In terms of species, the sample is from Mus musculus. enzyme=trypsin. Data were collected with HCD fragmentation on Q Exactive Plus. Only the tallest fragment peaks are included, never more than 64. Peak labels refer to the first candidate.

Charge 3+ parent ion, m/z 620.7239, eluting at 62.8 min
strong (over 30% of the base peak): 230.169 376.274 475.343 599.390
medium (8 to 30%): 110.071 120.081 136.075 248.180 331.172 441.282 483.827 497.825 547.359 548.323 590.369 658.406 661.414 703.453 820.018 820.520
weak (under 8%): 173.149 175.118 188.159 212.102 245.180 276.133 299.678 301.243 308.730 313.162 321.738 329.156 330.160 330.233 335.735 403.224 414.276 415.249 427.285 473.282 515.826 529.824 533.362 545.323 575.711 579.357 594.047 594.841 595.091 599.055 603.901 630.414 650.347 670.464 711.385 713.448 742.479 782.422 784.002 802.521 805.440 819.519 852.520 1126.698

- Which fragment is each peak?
  376.274 = y1, 475.343 = y2, 590.369 = y3, 703.453 = y4, 802.521 = y5, 1126.698 = y8, 742.479 = y9(2+), 473.282 = b4(2+), 529.824 = b5(2+), 579.357 = b6(2+), 670.464 = b2-CH4SO, 599.390 = precursor-CH4SO(3+), 230.169 = cleaved tag

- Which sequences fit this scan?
  (tmt)-M(ox)K(tmt)PNLVLDVK(tmt)
Match probability: 99%

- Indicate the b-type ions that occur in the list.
  b4, b5 and b6.

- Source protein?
  Crystallin beta-gamma domain containing 1 (Crybg1, A0A0G2JG52), residues 2027 to 2036.